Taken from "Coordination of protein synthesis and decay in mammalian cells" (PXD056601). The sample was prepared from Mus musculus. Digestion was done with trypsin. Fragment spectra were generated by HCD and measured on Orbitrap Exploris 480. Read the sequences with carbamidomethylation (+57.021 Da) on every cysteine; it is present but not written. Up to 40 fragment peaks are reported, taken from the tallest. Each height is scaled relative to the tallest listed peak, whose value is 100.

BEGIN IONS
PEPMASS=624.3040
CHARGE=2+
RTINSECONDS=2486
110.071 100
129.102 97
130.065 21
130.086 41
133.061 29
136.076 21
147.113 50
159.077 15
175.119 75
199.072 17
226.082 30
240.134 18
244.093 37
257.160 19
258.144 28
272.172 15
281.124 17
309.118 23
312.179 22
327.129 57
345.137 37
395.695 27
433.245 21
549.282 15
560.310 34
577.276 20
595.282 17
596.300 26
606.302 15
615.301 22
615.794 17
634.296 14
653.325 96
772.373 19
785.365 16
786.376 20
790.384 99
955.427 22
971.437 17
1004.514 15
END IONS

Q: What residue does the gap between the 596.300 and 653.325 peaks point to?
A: Between the peaks lies a gap of 57.025, matching glycine (G), for which the residue mass is 57.021.

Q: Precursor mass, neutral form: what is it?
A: Applying (m/z − 1.00728) × 2 yields 1246.593 Da.

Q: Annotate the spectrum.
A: 147.113 (y_1 +K) | 433.245 (y_4 +GTQ) | 596.300 (y_5 +Y) | 653.325 (y_6 +G) | 790.384 (y_7 +H) | 395.695 (y_7²⁺) | 1004.514 (y_9 +TL) | 244.093 (b_2 +EN) | 345.137 (b_3 +T) | 595.282 (b_5 +LH) | 129.102 (y_1-H2O) | 130.086 (y_1-NH3) | 257.160 (y_2-H2O) | 258.144 (y_2-NH3) | 772.373 (y_7-H2O) | 226.082 (b_2-H2O) | 327.129 (b_3-H2O) | 577.276 (b_5-H2O) | 634.296 (b_6-H2O) | 955.427 (b_9-H2O) | 615.301 (precursor-H2O²⁺) | 615.794 (precursor-NH3²⁺) | 159.077 (int(GT)) | 110.071 (immonium H) | 136.076 (immonium Y)

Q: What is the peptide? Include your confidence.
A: ENTLHGYGTQK, 99%